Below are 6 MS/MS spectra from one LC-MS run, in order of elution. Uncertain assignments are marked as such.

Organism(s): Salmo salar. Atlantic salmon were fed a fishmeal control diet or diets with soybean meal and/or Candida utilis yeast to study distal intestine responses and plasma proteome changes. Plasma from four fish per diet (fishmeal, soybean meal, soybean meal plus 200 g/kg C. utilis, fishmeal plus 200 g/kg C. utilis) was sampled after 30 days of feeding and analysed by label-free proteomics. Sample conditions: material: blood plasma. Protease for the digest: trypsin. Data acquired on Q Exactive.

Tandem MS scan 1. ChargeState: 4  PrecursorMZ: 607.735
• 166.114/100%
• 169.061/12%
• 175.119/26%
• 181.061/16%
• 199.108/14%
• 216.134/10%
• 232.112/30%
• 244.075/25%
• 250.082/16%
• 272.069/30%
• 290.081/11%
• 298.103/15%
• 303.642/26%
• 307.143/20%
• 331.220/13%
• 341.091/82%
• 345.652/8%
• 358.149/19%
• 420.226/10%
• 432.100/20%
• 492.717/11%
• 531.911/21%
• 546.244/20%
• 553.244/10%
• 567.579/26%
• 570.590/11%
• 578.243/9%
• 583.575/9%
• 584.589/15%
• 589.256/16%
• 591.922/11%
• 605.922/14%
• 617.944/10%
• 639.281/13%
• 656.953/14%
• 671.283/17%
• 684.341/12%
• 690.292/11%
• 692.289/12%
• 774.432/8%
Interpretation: EC[Carbamidomethyl]C[Carbamidomethyl]VDGM[Oxidation]RDNTM[Oxidation]GYTC[Carbamidomethyl]DRR 0.60
Matched peaks: 166.114 = y2^2; 272.069 = b2-18; 303.642 = y4^2; 175.119 = y1; 432.100 = b3-18; 589.256 = y4-17; 331.220 = y2; 690.292 = y5-17; 290.081 = b2; 345.652 = y5-17^2

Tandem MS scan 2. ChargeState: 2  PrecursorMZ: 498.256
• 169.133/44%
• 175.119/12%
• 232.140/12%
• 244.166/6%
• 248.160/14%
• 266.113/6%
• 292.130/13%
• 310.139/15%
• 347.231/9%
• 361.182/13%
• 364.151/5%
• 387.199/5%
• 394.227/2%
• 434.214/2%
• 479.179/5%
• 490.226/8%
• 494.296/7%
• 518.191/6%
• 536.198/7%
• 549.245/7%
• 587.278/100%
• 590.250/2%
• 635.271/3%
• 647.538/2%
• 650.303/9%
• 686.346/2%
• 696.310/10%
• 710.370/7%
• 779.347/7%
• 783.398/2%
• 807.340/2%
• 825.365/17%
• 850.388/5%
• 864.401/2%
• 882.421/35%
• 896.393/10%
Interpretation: no peptide assigned

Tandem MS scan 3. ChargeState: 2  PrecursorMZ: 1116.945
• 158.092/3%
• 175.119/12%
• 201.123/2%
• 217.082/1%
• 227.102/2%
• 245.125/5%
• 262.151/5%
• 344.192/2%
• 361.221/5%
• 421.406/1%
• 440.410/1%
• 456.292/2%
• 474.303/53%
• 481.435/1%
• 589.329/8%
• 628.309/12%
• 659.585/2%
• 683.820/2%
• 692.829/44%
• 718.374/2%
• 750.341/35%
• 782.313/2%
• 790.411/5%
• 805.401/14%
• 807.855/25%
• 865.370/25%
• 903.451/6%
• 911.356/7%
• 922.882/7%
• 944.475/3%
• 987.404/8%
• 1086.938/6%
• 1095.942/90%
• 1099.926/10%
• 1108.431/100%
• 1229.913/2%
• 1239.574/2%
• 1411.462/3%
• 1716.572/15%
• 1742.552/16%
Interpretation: unidentified

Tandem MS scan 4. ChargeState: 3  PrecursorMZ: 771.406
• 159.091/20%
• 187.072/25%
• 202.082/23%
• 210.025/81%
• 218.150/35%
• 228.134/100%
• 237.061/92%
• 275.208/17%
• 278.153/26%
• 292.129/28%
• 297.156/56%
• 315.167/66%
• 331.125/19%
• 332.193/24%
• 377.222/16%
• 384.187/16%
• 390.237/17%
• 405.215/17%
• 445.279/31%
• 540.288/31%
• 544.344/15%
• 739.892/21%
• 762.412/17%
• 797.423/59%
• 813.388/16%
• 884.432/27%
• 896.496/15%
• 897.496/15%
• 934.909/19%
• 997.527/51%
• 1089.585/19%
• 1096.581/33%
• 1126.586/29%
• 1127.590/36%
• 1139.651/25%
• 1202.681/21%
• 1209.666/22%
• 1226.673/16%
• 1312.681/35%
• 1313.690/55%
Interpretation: SGGEYQLIYVLNQDTIKDKK 0.90
Matched peaks: 202.082 = b3; 1202.681 = y10; 331.125 = b4; 1089.585 = y9; 275.208 = y2; 390.237 = y3

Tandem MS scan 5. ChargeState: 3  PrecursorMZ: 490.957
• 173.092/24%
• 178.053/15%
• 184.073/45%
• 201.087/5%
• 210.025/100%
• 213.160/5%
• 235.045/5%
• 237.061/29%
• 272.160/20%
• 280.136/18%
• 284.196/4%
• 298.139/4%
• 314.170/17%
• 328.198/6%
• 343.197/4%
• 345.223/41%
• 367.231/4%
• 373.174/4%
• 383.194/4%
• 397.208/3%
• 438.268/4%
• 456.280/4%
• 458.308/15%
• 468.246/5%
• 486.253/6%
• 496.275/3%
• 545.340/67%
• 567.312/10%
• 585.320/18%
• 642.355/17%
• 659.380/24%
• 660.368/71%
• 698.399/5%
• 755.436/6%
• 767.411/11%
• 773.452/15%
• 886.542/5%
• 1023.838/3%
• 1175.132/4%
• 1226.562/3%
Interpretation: RMTPVLIREVTR 0.45
Matched peaks: 660.368 = y5; 585.320 = b5; 773.452 = y6; 567.312 = b5-18; 486.253 = b4; 698.399 = b6; 468.246 = b4-18; 886.542 = y7

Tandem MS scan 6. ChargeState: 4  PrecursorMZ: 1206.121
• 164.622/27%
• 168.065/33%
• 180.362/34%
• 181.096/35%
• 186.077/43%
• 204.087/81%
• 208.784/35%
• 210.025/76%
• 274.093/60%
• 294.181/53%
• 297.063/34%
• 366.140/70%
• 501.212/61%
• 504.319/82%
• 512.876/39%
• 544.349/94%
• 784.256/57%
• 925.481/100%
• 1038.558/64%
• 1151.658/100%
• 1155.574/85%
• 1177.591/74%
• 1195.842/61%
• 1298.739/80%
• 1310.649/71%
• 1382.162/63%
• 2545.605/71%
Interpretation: unidentified